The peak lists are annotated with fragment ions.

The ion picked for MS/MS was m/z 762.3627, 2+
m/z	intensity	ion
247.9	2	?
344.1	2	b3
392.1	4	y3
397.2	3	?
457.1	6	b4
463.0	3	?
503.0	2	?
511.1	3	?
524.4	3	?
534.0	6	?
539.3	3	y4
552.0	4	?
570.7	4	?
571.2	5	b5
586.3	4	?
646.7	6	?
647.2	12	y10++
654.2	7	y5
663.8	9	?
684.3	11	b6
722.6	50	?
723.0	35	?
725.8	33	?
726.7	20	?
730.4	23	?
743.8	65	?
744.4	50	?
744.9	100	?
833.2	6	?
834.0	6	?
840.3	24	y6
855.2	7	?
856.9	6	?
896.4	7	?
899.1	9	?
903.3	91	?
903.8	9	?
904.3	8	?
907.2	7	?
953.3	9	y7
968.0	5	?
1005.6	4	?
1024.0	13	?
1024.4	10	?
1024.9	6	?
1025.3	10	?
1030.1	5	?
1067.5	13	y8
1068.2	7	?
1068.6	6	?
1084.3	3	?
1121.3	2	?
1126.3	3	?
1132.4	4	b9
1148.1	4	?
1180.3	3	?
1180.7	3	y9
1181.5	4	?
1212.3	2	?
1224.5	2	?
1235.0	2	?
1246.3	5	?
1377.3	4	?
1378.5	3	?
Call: DDIINLWDFNMK
P(correct): 90%
PTMs: none | Elemental formula: C69H102N16O21S | Explained intensity: 13% | Bonds covered: 8 of 11 | Measured neutral mass: 1522.711 Da | Stretches of unproven order: N10-K12

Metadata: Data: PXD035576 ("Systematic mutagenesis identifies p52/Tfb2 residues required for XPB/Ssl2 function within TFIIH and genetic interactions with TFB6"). The specimen is from Saccharomyces cerevisiae. The sample: material: Rad3-protein A immunoprecipitate (TFIIH) from whole-cell extract; medium: CSM minus leucine; extract: IgG pull-down, TEV elution, trypsin digest. Proteins were subjected to digestion with trypsin. Data acquired on Orbitrap Eclipse. Fragment tolerance: 0.5 m/z.